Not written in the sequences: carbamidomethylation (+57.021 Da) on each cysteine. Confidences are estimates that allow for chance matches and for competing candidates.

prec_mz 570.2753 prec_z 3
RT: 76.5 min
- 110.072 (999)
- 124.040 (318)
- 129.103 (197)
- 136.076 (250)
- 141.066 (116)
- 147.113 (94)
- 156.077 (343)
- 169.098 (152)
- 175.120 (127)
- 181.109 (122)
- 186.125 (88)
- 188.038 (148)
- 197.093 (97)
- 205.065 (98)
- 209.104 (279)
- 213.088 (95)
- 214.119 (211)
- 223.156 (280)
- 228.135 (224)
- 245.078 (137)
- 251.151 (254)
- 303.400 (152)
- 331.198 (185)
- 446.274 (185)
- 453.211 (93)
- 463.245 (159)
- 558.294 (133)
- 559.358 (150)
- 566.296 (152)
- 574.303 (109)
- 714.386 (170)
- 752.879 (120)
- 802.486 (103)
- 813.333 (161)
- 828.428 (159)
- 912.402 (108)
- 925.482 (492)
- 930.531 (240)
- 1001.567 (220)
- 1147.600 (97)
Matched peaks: 175.120: y1, 446.274: y4, 559.358: y5, 802.486: y7, 1147.600: y10, 574.303: y10++, 752.879: y13++, 205.065: b2, 141.066: b2-CH4SO
Top hit: GM[Oxidation]DELSEEDKLTVAR
Probability: 90%
Next best: none
Formula: C69H117N19O29S
Monoisotopic mass: 1707.7985 Da
Error: +3.2 ppm
Explained intensity: 14%
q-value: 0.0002
Neutral mass: 1707.804 Da
Cleavage: one end was not made by the enzyme

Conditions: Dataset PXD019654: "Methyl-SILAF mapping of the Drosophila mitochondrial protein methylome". organism=Drosophila melanogaster. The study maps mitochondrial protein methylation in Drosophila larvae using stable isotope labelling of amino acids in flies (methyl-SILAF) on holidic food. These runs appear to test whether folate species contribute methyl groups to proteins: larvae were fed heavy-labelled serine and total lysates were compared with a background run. Protein digestion was performed with trypsin. Fragmentation method: HCD.